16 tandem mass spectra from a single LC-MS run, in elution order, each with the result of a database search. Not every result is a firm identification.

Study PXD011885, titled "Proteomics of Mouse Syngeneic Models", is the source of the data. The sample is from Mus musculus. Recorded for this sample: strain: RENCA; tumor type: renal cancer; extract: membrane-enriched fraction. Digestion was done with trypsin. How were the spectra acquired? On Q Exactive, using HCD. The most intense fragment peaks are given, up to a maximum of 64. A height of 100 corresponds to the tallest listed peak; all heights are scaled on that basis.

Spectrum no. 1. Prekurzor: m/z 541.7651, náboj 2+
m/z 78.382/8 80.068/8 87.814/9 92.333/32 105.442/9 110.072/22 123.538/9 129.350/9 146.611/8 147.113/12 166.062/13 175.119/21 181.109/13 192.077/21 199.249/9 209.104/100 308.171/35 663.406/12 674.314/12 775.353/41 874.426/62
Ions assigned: {"imm. H": 110.072, "y1": 175.119, "a2": 181.109, "b2": 209.104, "b3": 308.171, "y6": 674.314, "y7": 775.353, "y8": 874.426}
Interpretation: AHVTSPEADR
Confidence: 90%
Bond coverage: 4 of 9

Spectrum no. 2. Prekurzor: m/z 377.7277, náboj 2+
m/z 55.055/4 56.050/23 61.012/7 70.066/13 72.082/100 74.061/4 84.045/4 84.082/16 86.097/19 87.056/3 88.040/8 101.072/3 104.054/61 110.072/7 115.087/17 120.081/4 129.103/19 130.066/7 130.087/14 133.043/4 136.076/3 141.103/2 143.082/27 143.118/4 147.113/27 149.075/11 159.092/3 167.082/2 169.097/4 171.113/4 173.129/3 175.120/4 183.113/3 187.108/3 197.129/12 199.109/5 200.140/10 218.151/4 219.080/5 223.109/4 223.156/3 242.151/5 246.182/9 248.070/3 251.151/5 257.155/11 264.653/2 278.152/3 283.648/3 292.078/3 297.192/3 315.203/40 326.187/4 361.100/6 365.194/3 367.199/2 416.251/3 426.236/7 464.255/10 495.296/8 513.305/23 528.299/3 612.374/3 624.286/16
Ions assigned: {"imm. P": 70.066, "imm. V": 72.082, "imm. T": 74.061, "imm. K-NH3": 84.082, "a2": 115.087, "y1-H2O": 129.103, "y1-NH3": 130.087, "internal PA-CO": 141.103, "b2": 143.082, "internal AV-CO": 143.118, "y1": 147.113, "internal PA": 169.097, "internal AV": 171.113, "internal VP": 197.129, "internal PT": 199.109, "y2-H2O": 200.140, "y2": 218.151, "b3": 242.151, "y5 2+": 257.155, "y3-H2O": 297.192, "y3": 315.203, "internal PTPA": 367.199, "y4": 416.251, "y5-H2O": 495.296, "y5": 513.305, "y6": 612.374}
Interpretation: AAVPTPAK
Confidence: 99%
Bond coverage: 6 of 7

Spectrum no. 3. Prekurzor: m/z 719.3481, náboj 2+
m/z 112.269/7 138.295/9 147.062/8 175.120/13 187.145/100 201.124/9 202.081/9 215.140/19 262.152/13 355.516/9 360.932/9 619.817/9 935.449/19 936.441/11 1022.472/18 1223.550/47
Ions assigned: {"y1": 175.120, "a2": 187.145, "internal LS": 201.124, "internal SN": 202.081, "b2": 215.140, "y2": 262.152, "y8": 935.449, "y9": 1022.472, "y11": 1223.550}
Interpretation: TLSNSSQSELESR
Confidence: 90%
Bond coverage: 5 of 12

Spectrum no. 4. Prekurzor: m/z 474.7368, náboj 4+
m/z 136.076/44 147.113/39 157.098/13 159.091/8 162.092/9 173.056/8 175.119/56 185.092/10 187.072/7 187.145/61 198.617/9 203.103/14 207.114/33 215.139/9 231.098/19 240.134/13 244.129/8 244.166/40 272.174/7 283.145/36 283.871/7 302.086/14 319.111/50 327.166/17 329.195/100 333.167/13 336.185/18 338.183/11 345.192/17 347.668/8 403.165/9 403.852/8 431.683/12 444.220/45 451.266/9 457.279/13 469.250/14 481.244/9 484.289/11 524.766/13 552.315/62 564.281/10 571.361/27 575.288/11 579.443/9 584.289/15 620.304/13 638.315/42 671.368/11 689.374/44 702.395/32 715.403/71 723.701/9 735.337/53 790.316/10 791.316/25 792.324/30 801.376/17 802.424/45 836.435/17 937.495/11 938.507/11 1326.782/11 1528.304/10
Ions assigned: {"imm. Y": 136.076, "y1": 175.119, "b2-H2O": 240.134, "b3-H2O": 327.166, "y5-H2O 2+": 336.185, "y2": 338.183, "y5 2+": 345.192, "y3": 451.266, "y7 2+": 469.250, "b5-H2O": 481.244, "y8-H2O 2+": 524.766, "y4": 552.315, "y9-H2O 2+": 575.288, "y9 2+": 584.289, "y5-H2O": 671.368, "y5": 689.374, "y6": 836.435, "y7": 937.495}
Interpretation: EKSPGTETETFHTIYR
Confidence: 99%
Bond coverage: 8 of 15

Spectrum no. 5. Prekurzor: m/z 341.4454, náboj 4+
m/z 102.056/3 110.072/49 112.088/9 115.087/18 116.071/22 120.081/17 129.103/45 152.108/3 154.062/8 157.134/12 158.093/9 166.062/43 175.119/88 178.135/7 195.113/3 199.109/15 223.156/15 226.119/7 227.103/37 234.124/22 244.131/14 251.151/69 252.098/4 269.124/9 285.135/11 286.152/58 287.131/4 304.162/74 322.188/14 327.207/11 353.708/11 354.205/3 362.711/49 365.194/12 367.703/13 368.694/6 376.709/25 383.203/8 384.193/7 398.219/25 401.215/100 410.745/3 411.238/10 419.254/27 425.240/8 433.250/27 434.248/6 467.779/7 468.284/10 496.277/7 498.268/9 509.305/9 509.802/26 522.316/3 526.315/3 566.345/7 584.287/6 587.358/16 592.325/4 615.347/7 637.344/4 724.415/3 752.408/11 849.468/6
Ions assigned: {"imm. E": 102.056, "imm. H": 110.072, "imm. R-NH3": 112.088, "imm. F": 120.081, "y1-NH3": 158.093, "y1": 175.119, "internal PP": 195.113, "internal PE-CO": 199.109, "a2": 223.156, "internal PE": 227.103, "b2": 251.151, "internal HF": 285.135, "y2-H2O": 286.152, "y2": 304.162, "b6-H2O 2+": 367.703, "b6 2+": 376.709, "y3-H2O": 383.203, "y3-NH3": 384.193, "b3": 398.219, "y3": 401.215, "b7 2+": 433.250, "internal KPEL": 468.284, "y4": 498.268, "b4": 526.315, "a6": 724.415, "b6": 752.408}
Interpretation: IHFKPELPPER
Confidence: 99%
Bond coverage: 8 of 10

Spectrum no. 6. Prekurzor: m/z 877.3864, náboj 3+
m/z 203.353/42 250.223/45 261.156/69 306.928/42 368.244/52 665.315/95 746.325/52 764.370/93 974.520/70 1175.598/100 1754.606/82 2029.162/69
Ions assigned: {"y2": 261.156, "y5": 665.315, "y6": 764.370, "y8": 974.520, "y11": 1175.598}
Interpretation: SGGNQDLHDAC(+57.02)QGDSGGPLVC(+57.02)MINK
Confidence: 60%

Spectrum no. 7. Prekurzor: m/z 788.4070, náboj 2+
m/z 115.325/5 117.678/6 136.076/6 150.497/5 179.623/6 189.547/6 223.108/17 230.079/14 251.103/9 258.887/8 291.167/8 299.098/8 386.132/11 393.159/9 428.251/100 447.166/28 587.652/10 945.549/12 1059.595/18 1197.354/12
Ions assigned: {"imm. Y": 136.076, "b2": 230.079, "b3-H2O": 299.098, "b4-H2O": 386.132, "y4": 428.251, "y8": 945.549, "y9": 1059.595}
Interpretation: NDSSLNLIYQPPSK
Confidence: 90%
Bond coverage: 4 of 13

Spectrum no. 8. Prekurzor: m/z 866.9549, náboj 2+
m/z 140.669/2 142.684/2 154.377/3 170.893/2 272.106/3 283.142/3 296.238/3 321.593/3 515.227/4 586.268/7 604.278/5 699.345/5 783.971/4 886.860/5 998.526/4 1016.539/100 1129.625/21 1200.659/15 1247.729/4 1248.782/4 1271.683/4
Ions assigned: {"b3-H2O": 272.106, "b6-H2O": 515.227, "b7-H2O": 586.268, "b7": 604.278, "b8-H2O": 699.345, "y10-H2O": 998.526, "y10": 1016.539, "y11": 1129.625, "y12": 1200.659}
Interpretation: GTMATAALPESGSSLALR
Confidence: 60%

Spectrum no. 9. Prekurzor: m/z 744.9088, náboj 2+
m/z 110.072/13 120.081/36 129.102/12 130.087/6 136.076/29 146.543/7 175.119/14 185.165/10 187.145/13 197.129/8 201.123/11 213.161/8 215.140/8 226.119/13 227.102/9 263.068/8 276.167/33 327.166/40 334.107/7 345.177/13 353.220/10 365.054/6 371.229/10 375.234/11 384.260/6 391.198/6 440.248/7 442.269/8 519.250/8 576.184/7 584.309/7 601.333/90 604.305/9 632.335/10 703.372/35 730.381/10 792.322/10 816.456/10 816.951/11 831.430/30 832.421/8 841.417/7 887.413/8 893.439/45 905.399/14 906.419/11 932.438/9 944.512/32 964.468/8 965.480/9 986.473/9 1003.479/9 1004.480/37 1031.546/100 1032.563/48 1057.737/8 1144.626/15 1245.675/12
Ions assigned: {"y1": 175.119, "b3-H2O": 226.119, "y2": 276.167, "b4-H2O": 327.166, "b4": 345.177, "y3": 391.198, "b5-H2O": 440.248, "y4": 519.250, "y5": 632.335, "y6": 703.372, "y7": 831.430, "y8": 944.512, "y9": 1031.546, "y10": 1144.626, "y11": 1245.675}
Interpretation: GSVTISLQALQDTR
Confidence: 99%
Bond coverage: 11 of 13
Another precursor seems to contribute: FFDHSGTLVM(+15.99)DAYEPEISR [z=3] - y3 375.234, y5 601.333, y7 893.439, y8 964.468, b9 1004.480

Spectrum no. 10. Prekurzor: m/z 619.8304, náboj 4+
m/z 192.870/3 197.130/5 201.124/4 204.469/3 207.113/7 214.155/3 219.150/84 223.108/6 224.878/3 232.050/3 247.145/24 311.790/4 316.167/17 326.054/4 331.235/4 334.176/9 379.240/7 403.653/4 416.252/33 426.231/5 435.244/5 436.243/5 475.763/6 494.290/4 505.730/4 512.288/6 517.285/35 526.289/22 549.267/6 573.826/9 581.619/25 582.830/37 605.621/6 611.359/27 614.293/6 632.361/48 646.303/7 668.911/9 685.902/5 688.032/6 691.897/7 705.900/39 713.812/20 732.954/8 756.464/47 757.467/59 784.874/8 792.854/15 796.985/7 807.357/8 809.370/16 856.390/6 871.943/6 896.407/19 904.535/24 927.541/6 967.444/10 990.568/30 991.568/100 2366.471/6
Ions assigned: {"y4": 416.252, "b8 2+": 475.763, "b9-H2O 2+": 517.285, "b9 2+": 526.289, "b10-H2O 2+": 573.826, "b10 2+": 582.830, "b11 2+": 632.361, "y6": 646.303, "b12 2+": 705.900, "y7": 809.370, "y8": 896.407, "y9": 967.444}
Interpretation: FIRPLHEGTLVFVASYDDPATK
Confidence: 90%
Bond coverage: 10 of 21

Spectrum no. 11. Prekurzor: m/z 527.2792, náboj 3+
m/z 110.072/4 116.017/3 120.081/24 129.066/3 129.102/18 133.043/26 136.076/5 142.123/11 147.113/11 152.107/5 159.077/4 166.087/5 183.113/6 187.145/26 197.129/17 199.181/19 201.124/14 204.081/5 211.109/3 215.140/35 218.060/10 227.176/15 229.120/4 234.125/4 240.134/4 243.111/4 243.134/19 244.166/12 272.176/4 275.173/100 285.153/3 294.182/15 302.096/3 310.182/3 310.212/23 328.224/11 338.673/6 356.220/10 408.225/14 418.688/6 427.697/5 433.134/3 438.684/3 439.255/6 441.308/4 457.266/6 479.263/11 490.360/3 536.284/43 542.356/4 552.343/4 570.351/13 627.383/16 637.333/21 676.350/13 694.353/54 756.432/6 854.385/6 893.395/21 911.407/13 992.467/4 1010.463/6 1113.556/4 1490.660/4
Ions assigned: {"imm. F": 120.081, "internal GA": 129.066, "y1-H2O": 129.102, "imm. C(cam)": 133.043, "y1": 147.113, "internal GT": 159.077, "a2": 187.145, "b2-H2O": 197.129, "internal LL-CO": 199.181, "internal EV-CO": 201.124, "internal EV-H2O": 211.109, "b2": 215.140, "internal GC(+57.02)": 218.060, "internal LL": 227.176, "internal EV": 229.120, "y4 2+": 240.134, "internal GAN": 243.111, "internal LE": 243.134, "y2": 294.182, "b3-H2O": 310.212, "b3": 328.224, "y7-H2O 2+": 338.673, "internal LLE": 356.220, "y3": 408.225, "y8-H2O 2+": 418.688, "y8 2+": 427.697, "b4": 441.308, "internal TLLE": 457.266, "y4": 479.263, "y5": 536.284, "a5": 542.356, "b5-H2O": 552.343, "b5": 570.351, "y6": 637.333, "y7-H2O": 676.350, "y7": 694.353, "y8": 854.385, "y9-H2O": 893.395, "y9": 911.407, "y10-H2O": 992.467}
Interpretation: LTLLEVGC(+57.02)GTGANFK
Confidence: 99%
Bond coverage: 13 of 14

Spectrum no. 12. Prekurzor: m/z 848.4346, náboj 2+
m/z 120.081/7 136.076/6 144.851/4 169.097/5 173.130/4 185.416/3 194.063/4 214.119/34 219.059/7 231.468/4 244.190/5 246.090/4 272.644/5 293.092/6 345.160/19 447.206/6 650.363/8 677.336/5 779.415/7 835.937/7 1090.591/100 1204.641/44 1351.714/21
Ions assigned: {"imm. F": 120.081, "imm. Y": 136.076, "b2": 214.119, "internal NM": 246.090, "b3": 345.160, "y5": 650.363, "y6": 779.415, "y9": 1090.591, "y10": 1204.641, "y11": 1351.714}
Interpretation: VNMFNPTLEAQYIR
Confidence: 90%
Bond coverage: 6 of 13

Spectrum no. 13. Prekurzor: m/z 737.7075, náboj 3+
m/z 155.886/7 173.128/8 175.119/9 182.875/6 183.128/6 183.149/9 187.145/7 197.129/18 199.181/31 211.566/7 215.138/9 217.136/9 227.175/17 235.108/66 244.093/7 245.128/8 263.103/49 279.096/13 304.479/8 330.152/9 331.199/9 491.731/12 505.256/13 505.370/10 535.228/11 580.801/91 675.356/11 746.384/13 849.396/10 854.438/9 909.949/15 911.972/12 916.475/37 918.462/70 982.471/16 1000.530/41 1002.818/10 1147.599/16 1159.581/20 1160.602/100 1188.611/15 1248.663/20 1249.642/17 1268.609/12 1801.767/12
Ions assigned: {"y1": 175.119, "a2": 235.108, "y2-NH3": 245.128, "b2": 263.103, "y4": 505.256, "internal PGENH": 535.228, "y6": 675.356, "y7": 746.384, "y17-NH3 2+": 909.949, "y17 2+": 918.462, "y11": 1188.611}
Interpretation: DFIPGENHISNIQAAVWGSR
Confidence: 90%
Bond coverage: 7 of 19

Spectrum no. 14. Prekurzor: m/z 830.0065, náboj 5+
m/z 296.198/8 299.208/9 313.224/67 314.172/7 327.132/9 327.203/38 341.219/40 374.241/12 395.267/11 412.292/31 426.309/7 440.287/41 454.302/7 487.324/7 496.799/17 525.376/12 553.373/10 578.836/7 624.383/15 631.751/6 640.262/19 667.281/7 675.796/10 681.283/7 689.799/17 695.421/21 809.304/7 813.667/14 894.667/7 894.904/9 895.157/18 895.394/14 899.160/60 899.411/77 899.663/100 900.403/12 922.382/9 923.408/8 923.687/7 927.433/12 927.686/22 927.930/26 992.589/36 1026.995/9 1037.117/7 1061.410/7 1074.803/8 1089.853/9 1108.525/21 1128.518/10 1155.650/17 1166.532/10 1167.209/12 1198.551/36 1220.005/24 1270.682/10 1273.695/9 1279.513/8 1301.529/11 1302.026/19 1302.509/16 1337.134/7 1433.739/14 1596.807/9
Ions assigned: {"a4": 313.224, "internal PND": 327.132, "internal GGIV": 327.203, "b4": 341.219, "y3": 374.241, "a5": 412.292, "b5": 440.287, "y4": 487.324, "y9 2+": 496.799, "a6": 525.376, "b6": 553.373, "y5": 624.383, "y6": 695.421, "y9": 992.589, "y17 2+": 1026.995, "y18 2+": 1108.525, "y10": 1155.650, "y30 3+": 1198.551, "y11": 1270.682, "y12": 1433.739, "y13": 1596.807}
Interpretation: LGGIVLPNDGQC(+57.02)HLENNVYTMSHYYDYPSIAHLVQK
Confidence: 90%
Bond coverage: 14 of 35

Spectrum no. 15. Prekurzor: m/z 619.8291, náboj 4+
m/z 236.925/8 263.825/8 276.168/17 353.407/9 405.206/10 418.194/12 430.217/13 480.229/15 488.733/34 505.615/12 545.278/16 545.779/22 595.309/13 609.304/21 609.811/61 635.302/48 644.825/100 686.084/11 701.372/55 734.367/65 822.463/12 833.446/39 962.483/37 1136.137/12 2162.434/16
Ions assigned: {"y2": 276.168, "y3": 405.206, "b14 3+": 430.217, "b11 2+": 488.733, "b16 3+": 505.615, "b12 2+": 545.278, "b13 2+": 609.304, "y5": 635.302, "b14 2+": 644.825, "b15 2+": 701.372, "y6": 734.367, "y7": 833.446, "y8": 962.483}
Interpretation: AHGSAGHSGTLLQAILEVVETETR
Confidence: 90%
Bond coverage: 11 of 23

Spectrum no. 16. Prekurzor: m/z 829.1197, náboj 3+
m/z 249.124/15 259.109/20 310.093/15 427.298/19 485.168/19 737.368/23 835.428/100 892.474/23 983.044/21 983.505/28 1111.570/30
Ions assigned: {"a2": 249.124, "b2-H2O": 259.109, "y12 2+": 737.368, "y14 2+": 835.428, "y8": 983.505, "y9": 1111.570}
Interpretation: EFTVLLLPVAQYQC(+57.02)VIHDALR
Confidence: 60%